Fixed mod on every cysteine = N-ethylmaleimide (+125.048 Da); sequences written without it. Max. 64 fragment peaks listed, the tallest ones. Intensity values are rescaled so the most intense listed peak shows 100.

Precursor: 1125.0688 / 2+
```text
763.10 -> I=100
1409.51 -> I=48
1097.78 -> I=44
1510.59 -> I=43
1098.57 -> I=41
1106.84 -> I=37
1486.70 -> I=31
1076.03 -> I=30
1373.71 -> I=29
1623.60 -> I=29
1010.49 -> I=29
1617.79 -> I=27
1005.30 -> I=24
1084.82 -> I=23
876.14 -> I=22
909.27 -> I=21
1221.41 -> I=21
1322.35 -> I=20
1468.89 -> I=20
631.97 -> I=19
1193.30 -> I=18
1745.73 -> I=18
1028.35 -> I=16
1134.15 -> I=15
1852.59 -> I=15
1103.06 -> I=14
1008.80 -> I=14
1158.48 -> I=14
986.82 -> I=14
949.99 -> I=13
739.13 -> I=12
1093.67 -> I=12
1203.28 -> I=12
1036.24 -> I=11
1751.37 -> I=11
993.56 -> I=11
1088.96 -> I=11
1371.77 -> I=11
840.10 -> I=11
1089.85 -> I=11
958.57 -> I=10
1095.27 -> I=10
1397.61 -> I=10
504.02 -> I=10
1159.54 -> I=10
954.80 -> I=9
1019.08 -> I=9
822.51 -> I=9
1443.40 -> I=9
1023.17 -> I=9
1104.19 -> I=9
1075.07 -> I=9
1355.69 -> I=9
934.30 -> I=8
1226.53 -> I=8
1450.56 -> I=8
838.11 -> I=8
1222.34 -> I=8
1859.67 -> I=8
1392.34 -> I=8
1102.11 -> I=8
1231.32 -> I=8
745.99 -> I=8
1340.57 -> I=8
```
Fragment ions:
504.02: y4
631.97: y5 +Q
763.10: y6 +M
876.14: y7 +I
1005.30: y8 +E
1134.15: y9 +E
1221.41: y10 +S
1322.35: y11 +T
1409.51: y12 +S
1510.59: y13 +T
1623.60: y14 +L
1852.59: y16 +TQ
739.13: b7
1028.35: b10 +TST
1373.71: b13 +SEE
1486.70: b14 +I
1617.79: b15 +M
1745.73: b16 +Q
1859.67: b17 +N
745.99: y6-NH3
1203.28: y10-H2O
1392.34: y12-NH3
822.51: b8-H2O
909.27: b9-H2O
1010.49: b10-H2O
1226.53: b12-H2O
1355.69: b13-H2O
1222.34: y10 M+1
Top candidate: LIAVTQLTSTSEEIMQNDQK
Confidence in the match: 0.99
Other contenders: none in contention
PTMs: none | Error: -1.2 ppm | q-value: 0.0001

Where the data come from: The protein sample was treated with trypsin for digestion. Instrument: Orbitrap Fusion Lumos (fragmentation by CID). Expect fragment mass errors of up to 0.5 m/z.